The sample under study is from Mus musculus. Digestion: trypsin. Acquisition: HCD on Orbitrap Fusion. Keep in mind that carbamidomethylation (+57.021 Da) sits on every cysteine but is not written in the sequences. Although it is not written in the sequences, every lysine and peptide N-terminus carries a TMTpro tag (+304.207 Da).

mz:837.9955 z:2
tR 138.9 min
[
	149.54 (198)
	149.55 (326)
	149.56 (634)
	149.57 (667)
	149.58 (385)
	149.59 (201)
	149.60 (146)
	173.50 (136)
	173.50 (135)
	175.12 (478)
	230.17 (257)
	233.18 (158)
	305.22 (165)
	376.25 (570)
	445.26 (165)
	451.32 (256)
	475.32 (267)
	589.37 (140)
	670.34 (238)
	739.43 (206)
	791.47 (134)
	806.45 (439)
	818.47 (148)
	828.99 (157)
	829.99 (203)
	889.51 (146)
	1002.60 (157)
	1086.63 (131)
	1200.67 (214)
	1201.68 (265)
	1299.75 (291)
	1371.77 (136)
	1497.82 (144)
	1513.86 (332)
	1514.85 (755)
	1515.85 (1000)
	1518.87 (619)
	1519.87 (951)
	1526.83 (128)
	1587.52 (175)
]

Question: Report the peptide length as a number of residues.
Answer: The peptide is 14 residues long.

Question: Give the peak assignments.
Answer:
175.12	y1
1086.63	y11
1200.67	y12
1299.75	y13
376.25	b1
475.32	b2
589.37	b3
818.47	b5
889.51	b6
1002.60	b7
305.22	cleaved tag
1201.68	y12 isotope

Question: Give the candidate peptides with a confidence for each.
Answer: AVNTQALSGAGILR [firm, 99%]

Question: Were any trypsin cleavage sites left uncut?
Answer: Missed cleavages: none.

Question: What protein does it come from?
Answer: Sorting nexin-2 (Snx2, Q9CWK8), residues 270 to 283.